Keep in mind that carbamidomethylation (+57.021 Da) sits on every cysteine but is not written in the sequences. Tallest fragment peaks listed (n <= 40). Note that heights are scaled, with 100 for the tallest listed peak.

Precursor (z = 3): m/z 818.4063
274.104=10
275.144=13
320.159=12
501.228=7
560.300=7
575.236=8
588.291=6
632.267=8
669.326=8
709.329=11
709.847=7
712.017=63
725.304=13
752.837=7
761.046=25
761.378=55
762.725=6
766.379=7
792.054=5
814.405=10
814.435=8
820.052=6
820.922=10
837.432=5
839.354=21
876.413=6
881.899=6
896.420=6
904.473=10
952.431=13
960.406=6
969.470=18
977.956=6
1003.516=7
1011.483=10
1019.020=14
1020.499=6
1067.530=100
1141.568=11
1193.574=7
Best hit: TAFPVMYLLHGAYGHFSDWLK
Probability: 90%
Other candidates: n/a
Mods: none
Chemical formula: C119H165N27O28S
Calculated mass: 2452.2038 Da
Mass error: -2.7 ppm
Matched intensity: 50%
Residues the ladder does not order: T1-A2, P4-V5, M6-L9, H10-G14, H15-K21
Annotated peaks: 320.16 (b3), 709.33 (y12(2+)), 712.02 (y18(3+)), 761.05 (y19(3+)), 761.38 (b14(2+)), 969.47 (y16(2+)), 1067.53 (y18(2+))

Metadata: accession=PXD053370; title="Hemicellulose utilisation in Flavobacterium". Organism: Flavobacterium sp. F52. Sample details: strain: DSM2064 (UW101); material: whole cells; medium: minimal A medium with xyloglucan. Enzyme: trypsin. Acquisition instrument: Orbitrap Fusion.